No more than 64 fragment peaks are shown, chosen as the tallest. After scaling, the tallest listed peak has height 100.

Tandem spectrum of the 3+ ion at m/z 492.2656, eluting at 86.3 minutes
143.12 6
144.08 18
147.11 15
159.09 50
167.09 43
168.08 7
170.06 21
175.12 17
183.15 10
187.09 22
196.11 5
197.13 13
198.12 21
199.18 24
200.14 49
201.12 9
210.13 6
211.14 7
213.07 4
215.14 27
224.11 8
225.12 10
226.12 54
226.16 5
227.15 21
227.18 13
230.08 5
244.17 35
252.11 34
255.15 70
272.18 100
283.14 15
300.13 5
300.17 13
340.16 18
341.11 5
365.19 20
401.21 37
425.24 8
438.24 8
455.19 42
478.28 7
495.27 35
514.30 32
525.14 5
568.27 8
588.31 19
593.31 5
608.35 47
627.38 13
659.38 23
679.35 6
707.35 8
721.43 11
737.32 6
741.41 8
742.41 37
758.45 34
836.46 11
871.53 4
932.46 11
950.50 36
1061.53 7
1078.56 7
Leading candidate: WIPQNDLLGH[+57.0215]PK (very low); alternatively WLPQNDLLGH[+57.0215]PK (very low); alternatively WLPQNDILGH[+57.0215]PK (very low)
Mass alone cannot separate the I and L versions.
Assigned peaks, taking the likeliest candidate: y1 147.11; immonium W 159.09; y2-H2O 226.16; y2 244.17; a2 272.18; b2 300.17; internal LGH[+57.0215] 365.19; y3 438.24; internal PQND 455.19; internal LLGH[+57.0215] 478.28; y4 495.27; internal PQNDL 568.27; y10++ 588.31; y5 608.35; y6 721.43; b6-NH3 737.32; y7 836.46; y8 950.50; y9-NH3 1061.53; y9 1078.56

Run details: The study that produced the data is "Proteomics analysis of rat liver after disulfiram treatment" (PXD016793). The sample is from Rattus norvegicus. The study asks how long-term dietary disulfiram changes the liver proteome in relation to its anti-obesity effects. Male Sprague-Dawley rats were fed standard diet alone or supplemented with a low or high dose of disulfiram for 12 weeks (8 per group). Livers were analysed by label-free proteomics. Sample conditions: strain: Sprague-Dawley; material: liver; treatment: disulfiram; dose: 100 mg/kg body weight; medium: standard diet; time: 12 weeks. Enzyme used for proteolysis: trypsin. The instrument was Q Exactive, and the fragmentation method was HCD.